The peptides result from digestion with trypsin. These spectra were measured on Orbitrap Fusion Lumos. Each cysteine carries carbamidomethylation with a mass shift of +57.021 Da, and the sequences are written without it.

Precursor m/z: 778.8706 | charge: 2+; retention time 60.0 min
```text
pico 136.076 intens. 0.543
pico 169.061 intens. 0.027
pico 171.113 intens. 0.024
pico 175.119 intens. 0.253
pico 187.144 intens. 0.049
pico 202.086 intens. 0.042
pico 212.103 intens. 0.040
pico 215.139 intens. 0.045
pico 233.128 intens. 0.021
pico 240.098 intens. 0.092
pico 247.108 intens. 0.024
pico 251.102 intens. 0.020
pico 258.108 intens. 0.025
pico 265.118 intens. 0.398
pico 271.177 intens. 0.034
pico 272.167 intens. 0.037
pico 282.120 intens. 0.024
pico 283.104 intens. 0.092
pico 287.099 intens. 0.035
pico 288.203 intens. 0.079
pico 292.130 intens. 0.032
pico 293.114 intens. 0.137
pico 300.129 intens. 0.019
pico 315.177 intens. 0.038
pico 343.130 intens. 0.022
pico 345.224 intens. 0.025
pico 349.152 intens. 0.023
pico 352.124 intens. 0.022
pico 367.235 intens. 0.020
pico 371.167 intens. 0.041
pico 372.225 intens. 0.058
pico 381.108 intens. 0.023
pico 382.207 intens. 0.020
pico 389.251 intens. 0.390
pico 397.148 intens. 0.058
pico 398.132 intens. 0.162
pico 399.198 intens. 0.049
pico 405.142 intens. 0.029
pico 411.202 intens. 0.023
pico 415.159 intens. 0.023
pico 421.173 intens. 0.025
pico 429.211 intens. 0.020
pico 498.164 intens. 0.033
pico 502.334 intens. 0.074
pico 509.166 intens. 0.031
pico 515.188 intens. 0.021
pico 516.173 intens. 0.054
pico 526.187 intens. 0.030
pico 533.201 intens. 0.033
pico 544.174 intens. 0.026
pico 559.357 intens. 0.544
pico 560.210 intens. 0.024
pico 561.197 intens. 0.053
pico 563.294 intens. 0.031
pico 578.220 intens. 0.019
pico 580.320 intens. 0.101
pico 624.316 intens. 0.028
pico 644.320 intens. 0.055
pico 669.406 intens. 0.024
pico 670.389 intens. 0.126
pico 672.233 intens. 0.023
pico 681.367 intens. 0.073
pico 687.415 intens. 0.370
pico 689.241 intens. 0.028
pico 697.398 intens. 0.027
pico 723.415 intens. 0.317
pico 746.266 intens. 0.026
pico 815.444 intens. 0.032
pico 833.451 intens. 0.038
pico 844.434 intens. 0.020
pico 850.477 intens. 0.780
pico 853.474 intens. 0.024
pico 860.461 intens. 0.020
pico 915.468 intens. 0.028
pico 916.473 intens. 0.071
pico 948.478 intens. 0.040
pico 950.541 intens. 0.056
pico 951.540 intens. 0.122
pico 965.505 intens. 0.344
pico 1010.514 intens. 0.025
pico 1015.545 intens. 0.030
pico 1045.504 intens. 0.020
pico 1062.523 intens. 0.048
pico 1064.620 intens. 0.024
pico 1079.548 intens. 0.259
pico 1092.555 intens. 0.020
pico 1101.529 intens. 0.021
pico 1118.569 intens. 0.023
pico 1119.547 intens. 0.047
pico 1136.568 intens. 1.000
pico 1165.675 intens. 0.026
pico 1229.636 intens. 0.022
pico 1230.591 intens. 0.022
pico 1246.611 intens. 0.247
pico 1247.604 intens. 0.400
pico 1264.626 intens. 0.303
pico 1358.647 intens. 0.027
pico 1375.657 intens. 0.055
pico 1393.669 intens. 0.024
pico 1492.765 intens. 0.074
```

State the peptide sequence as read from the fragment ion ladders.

The neutral mass is 1555.727 Da for the 2+ precursor at m/z 778.8706.

y-ion series, C-terminus onward, starting at 19.018 (water plus a proton):
y1 175.119: +156.101 = R
y2 288.203: +113.084 = L/I
y3 389.251: +101.048 = T
y4 502.334: +113.083 = L/I
y5 559.357: +57.023 = G
y6 687.415: +128.058 = Q
y7 850.477: +163.062 = Y
y8 965.505: +115.028 = D
y9 1079.548: +114.043 = N
y10 1136.568: +57.020 = G
y11 1264.626: +128.058 = Q
y12 1393.669: +129.043 = E
MH+ - last y ion: 163.06 = Y

In the b series, reading runs from the N-terminus and begins at a proton (1.007):
b2 293.114: +292.107 = possibly E + Y
b3 421.173: +128.059 = Q

The peptide in the match is YEQGNDYQGITIR, at 1555.727 Da by calculation. The mass differences alone cannot distinguish L from I.

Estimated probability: 0.99
Fragment matches:
- y10, 1136.568
- y7, 850.477
- y5, 559.357
- immonium Y, 136.076
- y11-NH3, 1247.604
- a2, 265.118
- y3, 389.251
- y6, 687.415
- y8, 965.505
- y11, 1264.626
- y9, 1079.548
- y1, 175.119
- y11-H2O, 1246.611
- b2, 293.114
- y6-NH3, 670.389
- internal EQ-H2O, 240.098
- y2, 288.203
- y4, 502.334
- y3-NH3, 372.225
- y12-H2O, 1375.657
- internal IT-CO, 187.144
- y9-NH3, 1062.523
- y10-NH3, 1119.547
- internal IT, 215.139
- y8-NH3, 948.478
- y7-NH3, 833.451
- internal GND, 287.099
- y2-NH3, 271.177
- internal YQ, 292.130
- b3, 421.173
- internal EQ, 258.108
- y6-H2O, 669.406
- internal GI, 171.113
- y12, 1393.669
- internal QGND, 415.159
- internal YQG, 349.152
- y10-H2O, 1118.569
- internal QGN, 300.129